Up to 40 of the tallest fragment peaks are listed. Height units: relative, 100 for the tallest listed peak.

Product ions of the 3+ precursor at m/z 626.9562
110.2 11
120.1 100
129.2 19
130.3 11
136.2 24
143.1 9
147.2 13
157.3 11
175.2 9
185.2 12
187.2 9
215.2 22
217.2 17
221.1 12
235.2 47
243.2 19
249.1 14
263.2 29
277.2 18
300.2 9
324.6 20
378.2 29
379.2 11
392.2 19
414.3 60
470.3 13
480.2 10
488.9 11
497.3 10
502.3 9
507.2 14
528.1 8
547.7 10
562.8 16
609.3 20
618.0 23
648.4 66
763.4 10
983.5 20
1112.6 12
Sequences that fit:
1. FDDFEIEGYDPHPGIK [0.99]
Calculated monoisotopic mass: 1877.8472 Da | Error: -0.2 ppm | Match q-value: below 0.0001 | Order taken from the database: F1-D2, F4-I6, G8-Y9, P11-H12, P13-I15
Annotated peaks: y1 147.2 | y4 414.3 | y6 648.4 | y6++ 324.6 | y7 763.4 | y9 983.5 | y10 1112.6 | b2 263.2 | b3 378.2 | y1-H2O 129.2 | y2-NH3 243.2 | y3-NH3 300.2 | b4-H2O 507.2 | a2 235.2 | imm(H) 110.2 | imm(F) 120.1 | imm(Y) 136.2

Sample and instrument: Sample details: organism: Salmonella enterica serovar Typhimurium; material: cells; medium: M9CA medium with glucose. The peptides result from digestion with trypsin. Mass spectrometer: Orbitrap Fusion Lumos. Low-resolution MS/MS; allow 0.5 m/z on fragment masses.